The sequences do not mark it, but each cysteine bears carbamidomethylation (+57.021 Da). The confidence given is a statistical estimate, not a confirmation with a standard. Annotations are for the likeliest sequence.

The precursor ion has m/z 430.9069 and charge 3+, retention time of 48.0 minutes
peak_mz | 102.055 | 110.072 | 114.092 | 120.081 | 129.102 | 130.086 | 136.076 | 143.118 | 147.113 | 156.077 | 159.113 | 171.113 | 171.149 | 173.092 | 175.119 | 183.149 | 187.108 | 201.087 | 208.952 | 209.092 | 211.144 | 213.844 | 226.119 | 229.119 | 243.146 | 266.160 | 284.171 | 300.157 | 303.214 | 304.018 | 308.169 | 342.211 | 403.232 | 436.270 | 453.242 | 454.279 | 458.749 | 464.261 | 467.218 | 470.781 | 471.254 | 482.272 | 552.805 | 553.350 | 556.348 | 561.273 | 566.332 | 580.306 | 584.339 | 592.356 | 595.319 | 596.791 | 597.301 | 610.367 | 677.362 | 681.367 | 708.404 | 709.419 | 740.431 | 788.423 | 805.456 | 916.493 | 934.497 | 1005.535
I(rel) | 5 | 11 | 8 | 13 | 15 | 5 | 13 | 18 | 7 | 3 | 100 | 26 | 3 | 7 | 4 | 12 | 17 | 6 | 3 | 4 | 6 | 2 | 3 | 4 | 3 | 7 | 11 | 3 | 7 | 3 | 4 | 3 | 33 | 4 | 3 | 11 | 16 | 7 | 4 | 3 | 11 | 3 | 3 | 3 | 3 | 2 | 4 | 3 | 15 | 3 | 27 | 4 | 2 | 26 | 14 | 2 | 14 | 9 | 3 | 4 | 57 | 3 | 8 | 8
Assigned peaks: 147.113 -> y1 | 303.214 -> y2 | 595.319 -> y4 | 708.404 -> y5 | 805.456 -> y6 | 403.232 -> y6 2+ | 934.497 -> y7 | 1005.535 -> y8 | 552.805 -> y9 2+ | 187.108 -> b2 | 129.102 -> y1-H2O | 130.086 -> y1-NH3 | 788.423 -> y6-NH3 | 916.493 -> y7-H2O | 458.749 -> y7-H2O 2+ | 159.113 -> a2 | 143.118 -> VA-CO internal | 171.113 -> VA internal | 173.092 -> AE-CO internal | 183.149 -> PL-CO internal | 201.087 -> AE internal | 211.144 -> PL internal | 300.157 -> VAE internal | 102.055 -> imm. E | 136.076 -> imm. Y
Putative peptide: SVVAEPLYERK
Posterior probability: 99%
Elemental formula: C58H95N15O18
Theoretical neutral mass: 1289.6980 Da
Matched intensity: 65%
Bond coverage: 8 of 10
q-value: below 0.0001
Order not fixed by the main ion series: S1-V2, Y8-E9
Likely also present: NKVEIVGVGLHK, 3+, precursor 431.59. Ions: 243.146 -> b2 | 284.171 -> y2 | 342.211 -> b3 | 454.279 -> y4 | 471.254 -> b4 | 584.339 -> b5 | 610.367 -> y6 | 740.431 -> b7

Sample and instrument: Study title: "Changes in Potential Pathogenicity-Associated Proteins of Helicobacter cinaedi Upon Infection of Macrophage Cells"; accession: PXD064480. Organism(s): Helicobacter cinaedi CCUG 18818 = ATCC BAA-847. Sample conditions: strain: ATCC BAA-847. Proteins were proteolysed with trypsin. MS instrument: Q Exactive HF.